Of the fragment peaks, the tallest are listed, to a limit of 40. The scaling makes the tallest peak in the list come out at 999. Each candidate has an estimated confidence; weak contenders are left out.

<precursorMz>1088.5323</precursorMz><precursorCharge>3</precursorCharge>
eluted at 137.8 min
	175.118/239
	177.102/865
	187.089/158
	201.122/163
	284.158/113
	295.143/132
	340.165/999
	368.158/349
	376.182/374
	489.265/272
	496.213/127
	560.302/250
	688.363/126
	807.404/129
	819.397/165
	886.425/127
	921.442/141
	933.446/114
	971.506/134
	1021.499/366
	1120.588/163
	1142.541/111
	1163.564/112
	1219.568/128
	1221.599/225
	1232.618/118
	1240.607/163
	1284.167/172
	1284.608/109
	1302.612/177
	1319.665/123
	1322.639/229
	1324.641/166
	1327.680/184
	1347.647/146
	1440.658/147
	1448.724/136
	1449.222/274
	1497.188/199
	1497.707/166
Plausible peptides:
1. [+57.0215]-FYQDSSFLTRPDVTGAVTTVTTMQAINDK (35%)
Observed mass: 3262.575 Da
Fragment ions:
* 376.182 = y3
* 489.265 = y4
* 560.302 = y5
* 688.363 = y6
* 819.397 = y7
* 1021.499 = y9
* 1120.588 = y10
* 1221.599 = y11
* 1322.639 = y12
* 1448.724 = y27++
* 368.158 = b2
* 496.213 = b3
* 1302.612 = b10
* 886.425 = b15++
* 1284.608 = b10-H2O
* 1163.564 = b21-H2O++
* 177.102 = a1
* 340.165 = a2
* 201.122 = VT internal
* 1449.222 = y27++ 13C

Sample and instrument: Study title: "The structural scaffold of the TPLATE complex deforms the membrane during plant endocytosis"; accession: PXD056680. The sample originates from Arabidopsis thaliana. The digest was prepared with trypsin.